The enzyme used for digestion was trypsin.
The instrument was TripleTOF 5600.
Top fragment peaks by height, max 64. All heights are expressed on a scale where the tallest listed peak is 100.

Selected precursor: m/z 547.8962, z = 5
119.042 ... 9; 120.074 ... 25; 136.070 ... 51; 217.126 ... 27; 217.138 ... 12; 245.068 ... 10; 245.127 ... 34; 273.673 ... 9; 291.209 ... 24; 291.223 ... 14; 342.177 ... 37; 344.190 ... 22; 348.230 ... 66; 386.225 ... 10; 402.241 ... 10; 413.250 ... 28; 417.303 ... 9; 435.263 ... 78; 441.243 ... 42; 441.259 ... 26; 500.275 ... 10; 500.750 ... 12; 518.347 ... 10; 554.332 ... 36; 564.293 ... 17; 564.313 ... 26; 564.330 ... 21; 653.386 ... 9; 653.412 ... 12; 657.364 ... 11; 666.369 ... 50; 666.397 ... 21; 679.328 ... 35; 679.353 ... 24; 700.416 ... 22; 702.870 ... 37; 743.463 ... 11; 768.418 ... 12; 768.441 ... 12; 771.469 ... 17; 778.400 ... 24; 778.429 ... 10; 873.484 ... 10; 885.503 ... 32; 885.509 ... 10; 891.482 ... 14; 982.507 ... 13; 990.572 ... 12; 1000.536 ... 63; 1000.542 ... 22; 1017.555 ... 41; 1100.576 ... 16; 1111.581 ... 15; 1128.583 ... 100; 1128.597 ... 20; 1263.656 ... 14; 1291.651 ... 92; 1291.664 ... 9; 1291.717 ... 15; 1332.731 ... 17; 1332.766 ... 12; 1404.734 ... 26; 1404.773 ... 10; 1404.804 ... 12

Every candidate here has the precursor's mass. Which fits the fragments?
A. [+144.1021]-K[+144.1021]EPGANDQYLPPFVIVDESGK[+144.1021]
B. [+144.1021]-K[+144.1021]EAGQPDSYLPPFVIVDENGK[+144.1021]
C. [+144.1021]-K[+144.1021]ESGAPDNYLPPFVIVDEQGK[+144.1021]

The answer is A.

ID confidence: firm
Explained peaks: int(PF) 245.127, b2(2+) 273.673, int(PPF) 342.177, y2 348.230, b1 417.303, y3 435.263, a2 518.347, int(PPFVI) 554.332, y4 564.313, y11-H2O(2+) 657.364, y11(2+) 666.369, y5 679.328, b4 700.416, b10(2+) 702.870, a5 743.463, b5 771.469, y6 778.400, y7-H2O 873.484, b6 885.503, y7 891.482, b7-H2O 982.507, y8 990.572, b7 1000.536, b8-NH3 1111.581, b8 1128.583, a9 1263.656, b9 1291.651, b10 1404.734